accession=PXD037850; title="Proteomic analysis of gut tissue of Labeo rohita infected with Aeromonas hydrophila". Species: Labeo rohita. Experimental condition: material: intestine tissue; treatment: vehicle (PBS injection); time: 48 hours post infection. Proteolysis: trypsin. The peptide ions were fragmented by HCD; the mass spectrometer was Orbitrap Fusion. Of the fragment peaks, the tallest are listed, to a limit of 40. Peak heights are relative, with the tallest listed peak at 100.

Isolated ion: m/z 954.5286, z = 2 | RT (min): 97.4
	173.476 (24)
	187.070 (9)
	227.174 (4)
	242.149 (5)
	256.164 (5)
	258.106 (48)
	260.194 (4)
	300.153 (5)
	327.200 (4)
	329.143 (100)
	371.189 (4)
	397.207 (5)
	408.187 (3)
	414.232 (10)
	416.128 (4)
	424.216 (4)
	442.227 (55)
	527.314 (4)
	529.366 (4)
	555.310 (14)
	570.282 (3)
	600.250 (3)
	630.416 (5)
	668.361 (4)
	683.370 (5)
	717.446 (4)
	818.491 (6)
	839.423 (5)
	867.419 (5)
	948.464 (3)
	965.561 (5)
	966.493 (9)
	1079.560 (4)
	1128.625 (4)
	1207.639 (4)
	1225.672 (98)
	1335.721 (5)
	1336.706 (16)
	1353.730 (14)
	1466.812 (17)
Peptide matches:
  DAAAILQPYFTSTGLVIK | 99%
Mass error: +1.2 ppm; Source protein: Cytoplasmic dynein 1 heavy chain 1 (ROHU_035598, A0A498LJD8); Residues the ladder does not order: D1-A2, G14-V16, I17-K18
Peak annotations: 187.070 [b2]; 227.174 [int(IL)]; 242.149 [int(LQ)]; 256.164 [int(AAI)]; 258.106 [b3]; 260.194 [y2]; 327.200 [int(AAAI)]; 329.143 [b4]; 408.187 [int(PYF)]; 414.232 [a5]; 424.216 [b5-18]; 442.227 [b5]; 527.314 [a6]; 529.366 [y5]; 555.310 [b6]; 630.416 [y6]; 668.361 [y12-18^2]; 683.370 [b7]; 717.446 [y7]; 818.491 [y8]; 965.561 [y9]; 1128.625 [y10]; 1225.672 [y11]; 1335.721 [y12-18]; 1336.706 [y12-17]; 1353.730 [y12]; 1466.812 [y13]